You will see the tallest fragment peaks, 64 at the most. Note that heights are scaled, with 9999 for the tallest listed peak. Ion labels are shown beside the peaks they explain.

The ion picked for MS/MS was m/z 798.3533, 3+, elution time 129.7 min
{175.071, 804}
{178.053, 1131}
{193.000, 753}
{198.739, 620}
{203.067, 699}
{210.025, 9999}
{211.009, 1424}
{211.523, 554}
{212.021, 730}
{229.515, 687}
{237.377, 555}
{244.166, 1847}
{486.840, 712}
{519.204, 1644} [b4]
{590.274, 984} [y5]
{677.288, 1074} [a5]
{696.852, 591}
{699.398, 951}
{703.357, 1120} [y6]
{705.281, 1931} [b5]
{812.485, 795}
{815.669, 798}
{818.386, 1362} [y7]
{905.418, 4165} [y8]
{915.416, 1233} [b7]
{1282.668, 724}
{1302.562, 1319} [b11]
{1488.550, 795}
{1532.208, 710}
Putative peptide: SMYHWPITGDNWSDLNEAEK, probability 0.90
Formula: C106H149N27O35S; Calculated monoisotopic mass: 2392.0430 Da; Precursor mass error: -2.1 ppm; Intensity explained: 36%; Cleavages seen: 8 of 19; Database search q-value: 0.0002; From protein: Uncharacterized protein (C3747_104g17, A0A2V2WFY8); Order not fixed by the main ion series: S1-H4, P6-I7, T8-N11, N16-K20

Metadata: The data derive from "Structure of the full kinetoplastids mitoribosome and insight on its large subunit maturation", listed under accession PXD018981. The study covers Leishmania tarentolae and Trypanosoma cruzi cruzi. The digest was prepared with trypsin. Acquisition instrument: Q Exactive.